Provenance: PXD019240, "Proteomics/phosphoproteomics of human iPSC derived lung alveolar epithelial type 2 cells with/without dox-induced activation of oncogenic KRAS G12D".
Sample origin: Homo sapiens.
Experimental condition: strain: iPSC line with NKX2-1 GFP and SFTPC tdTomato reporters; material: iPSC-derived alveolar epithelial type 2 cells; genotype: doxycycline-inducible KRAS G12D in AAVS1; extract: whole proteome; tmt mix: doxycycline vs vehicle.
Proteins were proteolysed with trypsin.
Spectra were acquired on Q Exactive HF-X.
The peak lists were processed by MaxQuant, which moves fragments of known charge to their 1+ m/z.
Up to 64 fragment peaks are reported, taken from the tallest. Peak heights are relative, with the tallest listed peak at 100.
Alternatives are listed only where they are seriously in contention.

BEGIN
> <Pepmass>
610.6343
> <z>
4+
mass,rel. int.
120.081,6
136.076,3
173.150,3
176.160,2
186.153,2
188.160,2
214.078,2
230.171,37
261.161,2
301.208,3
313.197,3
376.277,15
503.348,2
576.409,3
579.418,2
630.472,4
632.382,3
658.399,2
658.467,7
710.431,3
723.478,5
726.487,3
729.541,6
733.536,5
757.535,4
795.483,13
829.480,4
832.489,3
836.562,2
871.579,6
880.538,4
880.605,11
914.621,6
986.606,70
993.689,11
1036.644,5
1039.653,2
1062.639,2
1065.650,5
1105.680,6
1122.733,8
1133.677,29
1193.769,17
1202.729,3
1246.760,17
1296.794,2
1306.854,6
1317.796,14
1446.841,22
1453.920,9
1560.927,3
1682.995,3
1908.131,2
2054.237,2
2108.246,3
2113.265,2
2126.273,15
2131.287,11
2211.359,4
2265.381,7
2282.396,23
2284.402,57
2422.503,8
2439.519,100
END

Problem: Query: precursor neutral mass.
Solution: Take the m/z, subtract 1.00728, multiply what remains by 4, and you get 2438.508 Da.

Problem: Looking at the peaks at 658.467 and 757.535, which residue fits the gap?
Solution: Spacing 99.068 -> valine (V), residue mass 99.068.

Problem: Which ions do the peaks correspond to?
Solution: {"y1 +K[+229.1629]": 376.28, "y2 +K[+229.1629]": 733.54, "y3 +F": 880.61, "y4 +I": 993.69, "y5 +E": 1122.73, "y6 +A": 1193.77, "y7 +L": 1306.85, "y8 +F": 1453.92, "y10 +ND": 1683.00, "b1 +[+229.1629]-A": 301.21, "b2 +K[+229.1629]": 658.47, "b3 +V": 757.54, "b4 +N": 871.58, "b5 +D": 986.61, "b6 +F": 1133.68, "b7 +L": 1246.76, "b8 +A": 1317.80, "b9 +E": 1446.84, "a2": 630.47, "a3": 729.54, "a6": 1105.68, "prec": 2439.52, "internal FL": 261.16, "imm F": 120.08, "intact tag": 230.17}

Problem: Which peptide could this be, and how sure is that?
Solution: [+229.1629]-AK[+229.1629]VNDFLAEIFK[+229.1629]K[+229.1629]
Conf.: 0.99

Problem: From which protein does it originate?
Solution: Cytoskeleton-associated protein 5 (CKAP5, Q14008), residues 1827 to 1839.

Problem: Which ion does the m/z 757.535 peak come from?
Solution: The signal at m/z 757.535 is annotated b3: the first 3 residues (AKV), charge 1+.